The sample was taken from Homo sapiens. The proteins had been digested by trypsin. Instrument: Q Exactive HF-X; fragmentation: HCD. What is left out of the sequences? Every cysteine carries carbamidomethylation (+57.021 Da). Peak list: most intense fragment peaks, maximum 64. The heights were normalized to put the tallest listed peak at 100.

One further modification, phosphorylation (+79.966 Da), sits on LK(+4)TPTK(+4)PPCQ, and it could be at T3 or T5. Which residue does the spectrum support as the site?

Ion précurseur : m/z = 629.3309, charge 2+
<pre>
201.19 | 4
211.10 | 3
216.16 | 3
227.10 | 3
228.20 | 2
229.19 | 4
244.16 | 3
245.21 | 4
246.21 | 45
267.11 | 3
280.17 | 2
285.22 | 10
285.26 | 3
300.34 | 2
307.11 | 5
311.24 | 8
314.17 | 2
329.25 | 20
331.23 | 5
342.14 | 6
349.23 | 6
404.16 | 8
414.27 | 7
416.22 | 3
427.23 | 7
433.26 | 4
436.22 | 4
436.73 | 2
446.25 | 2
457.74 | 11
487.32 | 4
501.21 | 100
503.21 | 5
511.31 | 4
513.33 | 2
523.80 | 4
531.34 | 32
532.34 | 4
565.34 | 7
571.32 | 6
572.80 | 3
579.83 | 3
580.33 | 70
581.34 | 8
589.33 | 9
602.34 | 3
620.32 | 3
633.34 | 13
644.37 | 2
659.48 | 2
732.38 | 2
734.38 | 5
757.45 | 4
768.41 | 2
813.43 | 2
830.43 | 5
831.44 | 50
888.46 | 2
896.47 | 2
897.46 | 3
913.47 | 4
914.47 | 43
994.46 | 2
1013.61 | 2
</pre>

The modification resides on T3; written in full, LK(+4)T(ph)PTK(+4)PPCQ. The fragment evidence, b3 at 427.23, y6 at 734.38 and y7 at 831.44, agrees with T3 but not with T5.

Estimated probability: 0.99
Peak annotations: b2-H2O = 228.20, b2-NH3 = 229.19, b2 = 246.21, y2 = 307.11, b3-H3PO4 = 329.25, internal-PTK(+4) = 331.23, y3 = 404.16, y7^2+ = 416.22, b3 = 427.23, y8-H3PO4^2+ = 457.74, y4 = 501.21, y9-H3PO4^2+ = 523.80, y9^2+ = 572.80, p-H2O^2+ = 620.32, y5 = 633.34, b6-H3PO4 = 659.48, y6 = 734.38, b6 = 757.45, y7-H2O = 813.43, y7 = 831.44, y8-H3PO4 = 914.47, b9-H3PO4 = 1013.61